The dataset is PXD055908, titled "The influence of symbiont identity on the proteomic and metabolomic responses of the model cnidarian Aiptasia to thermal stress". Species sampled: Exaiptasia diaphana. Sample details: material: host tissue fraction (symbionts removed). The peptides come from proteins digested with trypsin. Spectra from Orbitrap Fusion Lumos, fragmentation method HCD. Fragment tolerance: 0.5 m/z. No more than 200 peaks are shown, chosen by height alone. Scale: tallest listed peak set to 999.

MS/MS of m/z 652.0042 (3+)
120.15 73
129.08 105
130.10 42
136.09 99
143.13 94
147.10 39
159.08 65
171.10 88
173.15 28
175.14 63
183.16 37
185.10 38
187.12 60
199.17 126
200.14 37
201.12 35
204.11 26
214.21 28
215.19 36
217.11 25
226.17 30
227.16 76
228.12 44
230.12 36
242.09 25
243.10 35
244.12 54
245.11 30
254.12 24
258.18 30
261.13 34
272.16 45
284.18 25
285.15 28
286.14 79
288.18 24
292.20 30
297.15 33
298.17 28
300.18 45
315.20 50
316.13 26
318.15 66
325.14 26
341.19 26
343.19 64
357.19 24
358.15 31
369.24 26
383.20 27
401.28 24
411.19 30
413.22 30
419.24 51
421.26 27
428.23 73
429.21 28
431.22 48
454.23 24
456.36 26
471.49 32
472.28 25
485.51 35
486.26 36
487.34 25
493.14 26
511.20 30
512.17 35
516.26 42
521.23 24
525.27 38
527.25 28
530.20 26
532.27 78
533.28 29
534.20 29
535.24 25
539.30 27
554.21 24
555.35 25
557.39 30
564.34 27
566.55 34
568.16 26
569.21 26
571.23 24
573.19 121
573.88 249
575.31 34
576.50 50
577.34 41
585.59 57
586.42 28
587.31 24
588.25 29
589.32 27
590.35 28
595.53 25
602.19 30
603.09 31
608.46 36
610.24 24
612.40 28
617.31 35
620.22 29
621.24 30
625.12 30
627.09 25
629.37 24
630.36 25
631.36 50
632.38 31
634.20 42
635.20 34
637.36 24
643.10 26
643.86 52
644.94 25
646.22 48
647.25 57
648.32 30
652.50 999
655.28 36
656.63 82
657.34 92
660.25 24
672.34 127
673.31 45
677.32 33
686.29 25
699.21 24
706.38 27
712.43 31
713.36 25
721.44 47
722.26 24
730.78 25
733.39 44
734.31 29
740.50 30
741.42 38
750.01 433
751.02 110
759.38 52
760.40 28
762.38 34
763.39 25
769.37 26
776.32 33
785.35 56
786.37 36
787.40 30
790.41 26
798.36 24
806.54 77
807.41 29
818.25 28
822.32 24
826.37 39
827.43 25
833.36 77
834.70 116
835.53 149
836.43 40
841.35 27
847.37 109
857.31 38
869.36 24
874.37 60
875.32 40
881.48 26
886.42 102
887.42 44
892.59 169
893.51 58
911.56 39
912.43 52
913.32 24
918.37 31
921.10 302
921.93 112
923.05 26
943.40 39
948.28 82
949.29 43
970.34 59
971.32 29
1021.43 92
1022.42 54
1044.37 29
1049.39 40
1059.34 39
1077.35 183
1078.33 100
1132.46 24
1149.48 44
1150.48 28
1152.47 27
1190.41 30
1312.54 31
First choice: LGDGLGEYQFDKVTLGGGK
ID confidence: firm, 99%
Calculated mass: 1952.9844 Da; Precursor mass error: +3.3 ppm; Explained intensity: 26%; Bonds covered: 17 of 18; From protein: Ferritin (A0A913XQE5); Location: 208-226; Species: Exaiptasia diaphana; Observed mass: 1952.991 Da
Peak identities: 120.15 is imm F | 129.08 is y1-H2O | 136.09 is imm Y | 143.13 is a2 | 147.10 is y1 | 171.10 is b2 | 187.12 is y2-NH3 | 204.11 is y2 | 244.12 is y3-NH3 | 261.13 is y3 | 286.14 is b3 | 300.18 is y4-H2O | 318.15 is y4 | 343.19 is b4 | 431.22 is y5 | 456.36 is b5 | 532.27 is y6 | 533.28 is y6 M+1 | 631.36 is y7 | 646.22 is p-H2O(3+) | 721.44 is y13(2+) | 750.01 is y14(2+) | 759.38 is y8 | 760.40 is y8 M+1 | 806.54 is y15(2+) | 847.37 is b16(2+) | 874.37 is y9 | 875.32 is y9 M+1 | 892.59 is y17(2+) | 921.10 is y18(2+) | 1021.43 is y10 | 1022.42 is y10 M+1 | 1149.48 is y11 | 1150.48 is y11 M+1